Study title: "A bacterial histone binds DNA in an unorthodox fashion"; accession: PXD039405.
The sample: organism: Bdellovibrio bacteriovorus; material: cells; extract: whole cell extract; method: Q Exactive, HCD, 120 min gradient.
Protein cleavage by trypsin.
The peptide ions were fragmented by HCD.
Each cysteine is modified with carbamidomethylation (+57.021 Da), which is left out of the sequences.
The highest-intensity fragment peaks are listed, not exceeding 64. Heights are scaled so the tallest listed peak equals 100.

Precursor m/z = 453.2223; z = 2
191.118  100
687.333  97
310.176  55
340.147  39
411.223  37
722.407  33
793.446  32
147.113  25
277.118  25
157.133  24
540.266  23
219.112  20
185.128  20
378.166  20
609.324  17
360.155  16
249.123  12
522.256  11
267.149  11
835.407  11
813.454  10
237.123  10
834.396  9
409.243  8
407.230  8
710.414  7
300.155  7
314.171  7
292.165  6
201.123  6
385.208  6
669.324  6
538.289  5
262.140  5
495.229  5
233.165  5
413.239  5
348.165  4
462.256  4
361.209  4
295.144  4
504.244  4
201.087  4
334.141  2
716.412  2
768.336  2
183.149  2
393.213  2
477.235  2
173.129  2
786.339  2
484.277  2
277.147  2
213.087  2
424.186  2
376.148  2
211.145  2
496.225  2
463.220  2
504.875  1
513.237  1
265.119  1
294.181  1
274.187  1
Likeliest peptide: AFFETYK (confident, 99%)
PTMs: none; Calculated monoisotopic mass: 904.4331 Da; Backbone bonds with an ion: 6 of 6; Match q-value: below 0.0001; Species: Bdellovibrio bacteriovorus; Measured neutral mass: 904.430 Da; Stretches of unproven order: none
Ion assignments: y1 = 147.113; y2 = 310.176; y3 = 411.223; y4 = 540.266; y5 = 687.333; y6 = 834.396; b2 = 219.112; y2-H2O = 292.165; y3-H2O = 393.213; y4-H2O = 522.256; y5-H2O = 669.324; a2 = 191.118; internal-TY-CO = 237.123; internal-FE-CO = 249.123; internal-TY = 265.119; internal-FF-CO = 267.149; internal-FE = 277.118; internal-FF = 295.144; internal-FET-H2O = 360.155; internal-FET = 378.166; internal-FFE = 424.186